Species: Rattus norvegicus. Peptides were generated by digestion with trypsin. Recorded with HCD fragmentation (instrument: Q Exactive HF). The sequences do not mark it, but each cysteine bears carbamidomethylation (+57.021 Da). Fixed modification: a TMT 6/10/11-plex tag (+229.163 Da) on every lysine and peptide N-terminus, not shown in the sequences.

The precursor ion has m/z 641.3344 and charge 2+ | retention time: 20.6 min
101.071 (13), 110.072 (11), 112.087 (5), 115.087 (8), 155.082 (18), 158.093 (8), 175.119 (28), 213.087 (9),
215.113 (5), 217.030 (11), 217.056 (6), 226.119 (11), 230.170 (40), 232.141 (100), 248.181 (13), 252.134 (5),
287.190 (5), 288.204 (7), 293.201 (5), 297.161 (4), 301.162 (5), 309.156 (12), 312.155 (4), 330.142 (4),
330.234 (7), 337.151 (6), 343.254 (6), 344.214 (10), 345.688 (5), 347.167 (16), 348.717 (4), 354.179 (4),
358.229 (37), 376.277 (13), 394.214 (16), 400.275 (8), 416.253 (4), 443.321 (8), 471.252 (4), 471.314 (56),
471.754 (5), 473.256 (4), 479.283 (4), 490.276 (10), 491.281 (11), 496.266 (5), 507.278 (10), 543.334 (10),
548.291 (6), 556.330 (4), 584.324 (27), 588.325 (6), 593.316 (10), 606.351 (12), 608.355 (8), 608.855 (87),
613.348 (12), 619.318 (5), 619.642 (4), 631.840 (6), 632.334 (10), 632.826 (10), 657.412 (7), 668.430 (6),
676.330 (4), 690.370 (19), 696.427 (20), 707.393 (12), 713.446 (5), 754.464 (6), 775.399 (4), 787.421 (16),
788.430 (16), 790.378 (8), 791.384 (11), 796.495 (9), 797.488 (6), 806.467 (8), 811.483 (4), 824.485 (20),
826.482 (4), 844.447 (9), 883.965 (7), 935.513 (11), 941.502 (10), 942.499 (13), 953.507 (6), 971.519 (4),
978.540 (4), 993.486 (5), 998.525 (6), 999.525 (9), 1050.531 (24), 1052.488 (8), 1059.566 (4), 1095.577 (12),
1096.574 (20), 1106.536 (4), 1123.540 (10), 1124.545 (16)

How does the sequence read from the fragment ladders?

Precursor neutral mass is 1280.654 Da (m/z 641.3344, charge state 2+).

y series from the C-terminal end, starting value H2O + H+ (19.018):
y1 175.119: +156.101 = R
y2 232.141: +57.022 = G
y3 347.167: +115.026 = maybe D
y? 676.330: +329.163 = an unread stretch
y? 775.399: +99.069 = V
From the last y ion to the intact peptide (MH+): 506.26 = tentatively N + Y, after taking off the terminal +229.16, order unknown

With a proton (1.007) as the starting point, the b ladder from the N-terminus reads:
b1 344.214: +343.207 = N with the terminal +229.16
b2 507.278: +163.064 = Y
b3 606.351: +99.073 = V
b4 707.393: +101.042 = T
b5 806.467: +99.074 = V
b6 935.513: +129.046 = E
b7 1050.531: +115.018 = maybe D
Last b ion to MH+ minus water: 213.12 = tentatively G + R, or N + V, order unknown

From these steps alone: NYVTVE{115.018}GR.

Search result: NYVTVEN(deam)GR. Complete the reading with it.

The gap of 115.018 is N(deam), calculated 115.027.
Whole peptide: calculated 1280.656 Da, measured 1280.654.

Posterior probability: 0.99
Peak annotations:
232.141 y2
230.170 tag ion
175.119 y1
1050.531 b7
690.370 b4-NH3
347.167 y3
707.393 b4
606.351 b3
935.513 b6
507.278 b2
344.214 b1
632.334 precursor-H2O++
632.826 precursor-NH3++
158.093 y1-NH3
806.467 b5
588.325 b3-H2O
112.087 R-NH3 immonium
215.113 y2-NH3
775.399 y7
676.330 y6
479.283 a2
330.142 y3-NH3